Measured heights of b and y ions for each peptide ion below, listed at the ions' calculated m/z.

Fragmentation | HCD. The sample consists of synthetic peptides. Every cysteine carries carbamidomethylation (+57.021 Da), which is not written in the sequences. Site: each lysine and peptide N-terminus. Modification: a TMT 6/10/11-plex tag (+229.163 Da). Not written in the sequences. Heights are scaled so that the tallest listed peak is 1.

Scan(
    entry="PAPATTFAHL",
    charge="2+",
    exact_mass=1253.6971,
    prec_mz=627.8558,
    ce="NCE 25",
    x=[269.161,340.198,398.260,487.266,562.309,566.350,588.314,667.398,768.445,857.452,915.514,986.551],
    i=[0.650,0.140,0.090,0.040,1.000,0.020,0.020,0.040,0.090,0.040,0.120,0.580],
    label=["y2","y3","b2","y4","b9(2+)","b4","y5","b5","b6","y8","b7","b8"]
)

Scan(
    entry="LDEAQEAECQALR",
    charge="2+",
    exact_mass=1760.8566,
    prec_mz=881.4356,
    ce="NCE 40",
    x=[175.119,288.203,343.254,359.240,458.281,487.299,587.324,647.329,658.361,776.372,786.419,847.409,915.462,976.452,986.499,1104.510,1115.542,1175.547,1275.572,1304.590,1419.617,1587.752],
    i=[0.960,0.130,0.320,0.170,1.000,0.130,0.670,0.370,0.570,0.090,0.540,0.340,0.550,0.100,0.300,0.070,0.240,0.230,0.050,0.310,0.150,0.070],
    label=["y1","y2","b1","y3","b2","y4","b3","y5","b4","y6","b5","y7","b6","y8","b7","y9","b8","y10","b9","y11","y12","b12"]
)

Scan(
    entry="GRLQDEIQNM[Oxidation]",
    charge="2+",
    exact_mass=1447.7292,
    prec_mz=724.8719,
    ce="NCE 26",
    x=[166.053,280.096,400.235,408.155,464.756,585.327,642.349,650.281,799.462,928.505,1041.589,1169.648,1283.691],
    i=[0.200,0.360,0.280,0.150,0.160,0.490,1.000,0.070,0.520,0.210,0.310,0.520,0.170],
    label=["y1","y2","b5(2+)","y3","b6(2+)","b8(2+)","b9(2+)","y5","b5","b6","b7","b8","b9"]
)

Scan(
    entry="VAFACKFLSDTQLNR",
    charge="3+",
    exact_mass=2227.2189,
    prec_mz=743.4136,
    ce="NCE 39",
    x=[175.119,289.162,329.239,400.276,402.246,530.305,547.344,568.339,618.381,631.352,641.873,698.415,725.914,741.931,746.379,778.412,799.444,805.930,833.411,841.448,849.968,913.997,914.982,946.495,950.501,970.539,1027.561,1093.564],
    i=[0.390,0.100,0.500,0.360,0.070,0.070,0.240,0.330,0.160,1.000,0.340,0.240,0.050,0.110,0.080,0.070,0.540,0.070,0.230,0.130,0.130,0.110,0.150,0.150,0.310,0.020,0.100,0.110],
    label=["y1","y2","b1","b2","y3","y4","b3","b6(2+)","b4","y5","b7(2+)","b8(2+)","y10(2+)","b9(2+)","y6","b5","b10(2+)","y11(2+)","y7","y12(2+)","b11(2+)","b12(2+)","y13(2+)","y8","y14(2+)","b13(2+)","b14(2+)","y9"]
)

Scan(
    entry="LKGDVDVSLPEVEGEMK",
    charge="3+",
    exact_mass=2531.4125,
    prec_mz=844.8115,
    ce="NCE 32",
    x=[343.254,350.760,376.276,436.784,486.318,507.316,543.832,574.297,593.366,636.359,636.882,693.380,700.512,741.950,806.472,822.423,872.561,921.491,971.629,1050.534,1086.656,1147.587,1185.724,1260.671,1272.756,1347.703,1385.840,1446.771],
    i=[0.070,0.020,0.240,0.400,0.040,0.210,1.000,0.040,0.230,0.080,0.460,0.360,0.030,0.010,0.030,0.250,0.110,0.150,0.010,0.060,0.200,0.350,0.060,0.030,0.120,0.020,0.050,0.020],
    label=["b1","b2(2+)","y1","b4(2+)","b5(2+)","y2","b6(2+)","y8(2+)","b7(2+)","y3","b8(2+)","y4","b2","b10(2+)","b11(2+)","y5","b4","y6","b5","y7","b6","y8","b7","y9","b8","y10","b9","y11"]
)

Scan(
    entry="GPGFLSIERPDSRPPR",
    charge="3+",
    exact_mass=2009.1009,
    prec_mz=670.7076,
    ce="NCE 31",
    x=[175.119,272.172,287.192,306.682,369.224,412.722,441.266,490.773,588.334,593.843,612.358,655.352,699.883,701.418,788.450,813.939,821.449,824.437,862.466,918.502,1030.577],
    i=[0.160,0.040,0.140,0.090,0.190,0.050,0.020,0.150,0.060,0.280,0.410,0.070,1.000,0.050,0.080,0.030,0.080,0.080,0.090,0.160,0.100],
    label=["y1","y2","b1","y5(2+)","y3","y7(2+)","b3","y8(2+)","b4","b9(2+)","y5","y11(2+)","b11(2+)","b5","b6","y14(2+)","b13(2+)","y7","y15(2+)","b15(2+)","b8"]
)

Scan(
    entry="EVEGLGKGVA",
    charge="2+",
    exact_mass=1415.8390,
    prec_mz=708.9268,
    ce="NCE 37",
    x=[359.213,458.281,586.358,587.324,603.403,614.869,644.345,660.424,664.403,757.429,773.508,814.451,830.530,959.572,1058.641],
    i=[1.000,0.420,0.290,0.570,0.190,0.460,0.520,0.560,0.310,0.390,0.140,0.230,0.610,0.440,0.480],
    label=["b1","b2","b7(2+)","b3","y4","b8(2+)","b4","y5","b9(2+)","b5","y6","b6","y7","y8","y9"]
)

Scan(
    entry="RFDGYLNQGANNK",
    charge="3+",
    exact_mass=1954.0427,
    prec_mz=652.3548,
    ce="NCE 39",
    x=[193.639,267.173,302.684,324.687,353.198,376.276,386.271,434.729,490.319,491.271,533.340,548.293,604.362,612.322,640.833,648.367,654.349,675.399,705.388,732.420,790.394,860.479,868.451,974.522,981.536,1095.578,1280.658,1307.691],
    i=[0.060,0.020,0.030,1.000,0.320,0.550,0.150,0.470,0.540,0.320,0.030,0.700,0.710,0.400,0.450,0.360,0.040,0.330,0.110,0.660,0.030,0.100,0.270,0.050,0.130,0.150,0.020,0.020],
    label=["b1(2+)","b2(2+)","y3(2+)","b3(2+)","b4(2+)","y1","b1","b5(2+)","y2","b6(2+)","b2","b7(2+)","y3","b8(2+)","b9(2+)","b3","y10(2+)","y4","b4","y5","b12(2+)","y6","b5","y7","b6","b7","b9","y10"]
)